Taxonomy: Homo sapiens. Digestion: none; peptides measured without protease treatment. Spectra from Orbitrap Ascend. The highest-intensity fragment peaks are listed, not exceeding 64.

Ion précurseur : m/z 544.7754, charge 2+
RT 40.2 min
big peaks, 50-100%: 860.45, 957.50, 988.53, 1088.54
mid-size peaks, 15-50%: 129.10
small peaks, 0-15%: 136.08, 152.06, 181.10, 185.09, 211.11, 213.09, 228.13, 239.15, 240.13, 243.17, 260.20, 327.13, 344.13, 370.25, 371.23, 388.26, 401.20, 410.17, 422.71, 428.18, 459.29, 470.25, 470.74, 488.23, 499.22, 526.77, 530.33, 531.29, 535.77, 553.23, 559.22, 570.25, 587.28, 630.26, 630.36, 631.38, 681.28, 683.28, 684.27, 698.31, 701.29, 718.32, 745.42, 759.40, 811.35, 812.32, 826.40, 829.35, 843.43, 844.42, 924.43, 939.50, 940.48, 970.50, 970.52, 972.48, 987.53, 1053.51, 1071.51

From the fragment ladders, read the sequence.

Charge 2+ and m/z 544.7754 put the neutral mass of the precursor at 1087.536 Da.

For the y series, read from the C-terminus and start from water plus a proton (19.018):
y2 260.20: +241.18 = a gap that may be K + L/I (this step gives no order)
y3 388.26: +128.06 = Q
y4 459.29: +71.03 = A
y5 530.33: +71.04 = A
y6 631.38: +101.05 = T
y7 745.42: +114.04 = N
y8 860.45: +115.03 = D
y9 957.50: +97.05 = P
The whole peptide (MH+) lies 131.04 above the last y ion, matching M

Take a proton (1.007) as the start and read the b series from the N-terminus:
b? 344.13: +343.12 = an unresolved gap
b? 559.22: +215.09 = a gap that may be N + T, or Q + S (this step gives no order)
b? 630.26: +71.04 = A
b? 701.29: +71.03 = A
b? 829.35: +128.06 = Q
Last b -> MH+ - H2O (whole peptide): 241.18 = a gap that may be K + L/I (this step gives no order)

Together the steps give MPDNTAAQ[241.18], with each open stretch written as its mass.

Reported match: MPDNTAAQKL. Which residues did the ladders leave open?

241.18: KL, 241.179 by calculation
The peptide's calculated mass is 1087.533 Da.

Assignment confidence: very strong
Ions assigned: {"185.09": "internal PD-CO", "213.09": "internal PD", "243.17": "y(2)-NH3", "260.20": "y(2)", "327.13": "internal PDN", "344.13": "b(3)", "370.25": "y(3)-H2O", "371.23": "y(3)-NH3", "388.26": "y(3)", "428.18": "internal PDNT", "459.29": "y(4)", "470.25": "y(9)-H2O++", "470.74": "y(9)-NH3++", "499.22": "internal PDNTA", "530.33": "y(5)", "535.77": "parent-H2O++", "559.22": "b(5)", "570.25": "internal PDNTAA", "630.26": "b(6)", "631.38": "y(6)", "683.28": "b(7)-H2O", "684.27": "b(7)-NH3", "701.29": "b(7)", "745.42": "y(7)", "811.35": "b(8)-H2O", "812.32": "b(8)-NH3", "829.35": "b(8)", "843.43": "y(8)-NH3", "860.45": "y(8)", "939.50": "y(9)-H2O", "940.48": "y(9)-NH3", "957.50": "y(9)", "1088.54": "parent"}